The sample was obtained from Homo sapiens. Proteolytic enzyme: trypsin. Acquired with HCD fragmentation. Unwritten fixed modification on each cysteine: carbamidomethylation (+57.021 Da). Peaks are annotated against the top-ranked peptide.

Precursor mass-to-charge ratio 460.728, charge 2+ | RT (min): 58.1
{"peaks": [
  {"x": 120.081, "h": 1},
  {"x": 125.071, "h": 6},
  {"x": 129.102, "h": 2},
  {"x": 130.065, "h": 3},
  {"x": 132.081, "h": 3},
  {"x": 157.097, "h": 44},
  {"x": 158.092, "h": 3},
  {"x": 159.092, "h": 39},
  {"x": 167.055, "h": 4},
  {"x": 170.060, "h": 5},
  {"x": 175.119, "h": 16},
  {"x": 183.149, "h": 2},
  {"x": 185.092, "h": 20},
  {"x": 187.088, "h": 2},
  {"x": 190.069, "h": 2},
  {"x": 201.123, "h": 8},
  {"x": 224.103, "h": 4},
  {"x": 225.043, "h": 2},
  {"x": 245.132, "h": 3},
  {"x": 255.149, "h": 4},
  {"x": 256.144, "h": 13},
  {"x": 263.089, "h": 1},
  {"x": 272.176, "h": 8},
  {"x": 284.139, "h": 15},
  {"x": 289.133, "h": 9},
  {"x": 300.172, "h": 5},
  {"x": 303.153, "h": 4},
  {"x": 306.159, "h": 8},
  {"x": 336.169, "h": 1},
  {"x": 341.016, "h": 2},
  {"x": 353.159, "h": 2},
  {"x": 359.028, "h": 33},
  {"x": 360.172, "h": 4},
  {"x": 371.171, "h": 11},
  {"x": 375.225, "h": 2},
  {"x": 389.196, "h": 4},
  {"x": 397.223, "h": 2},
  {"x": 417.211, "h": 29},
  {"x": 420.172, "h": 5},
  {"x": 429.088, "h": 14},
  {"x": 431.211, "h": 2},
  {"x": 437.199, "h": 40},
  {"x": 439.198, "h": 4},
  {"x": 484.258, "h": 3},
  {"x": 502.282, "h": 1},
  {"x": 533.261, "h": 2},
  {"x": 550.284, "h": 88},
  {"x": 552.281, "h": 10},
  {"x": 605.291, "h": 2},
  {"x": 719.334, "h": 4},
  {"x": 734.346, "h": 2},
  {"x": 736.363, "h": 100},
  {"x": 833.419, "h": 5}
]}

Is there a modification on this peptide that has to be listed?
None to report.

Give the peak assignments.
y1 +R at 175.119, y2 +M at 306.159, y3 +M at 437.199, y4 +L at 550.284, y5 +W at 736.363, y6 +P at 833.419, y6++ at 417.211, b2 +SP at 185.092, b3 +W at 371.171, b4 +L at 484.258, y1-NH3 at 158.092, y2-NH3 at 289.133, y3-NH3 at 420.172, y4-NH3 at 533.261, y5-NH3 at 719.334, y5-NH3++ at 360.172, b3-H2O at 353.159, a2 at 157.097, internal LM at 245.132, internal PW-CO at 256.144, internal MM at 263.089, internal WL-CO at 272.176, internal PW at 284.139, internal WL at 300.172, internal PWL at 397.223, internal WLM at 431.211, imm(W) at 159.092

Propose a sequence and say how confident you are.
SPWLMMR
Certainty: secure

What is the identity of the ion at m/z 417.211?
The signal at m/z 417.211 is annotated y6++: the last 6 residues (PWLMMR), charge 2+.

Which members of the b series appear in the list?
b2, b3 and b4.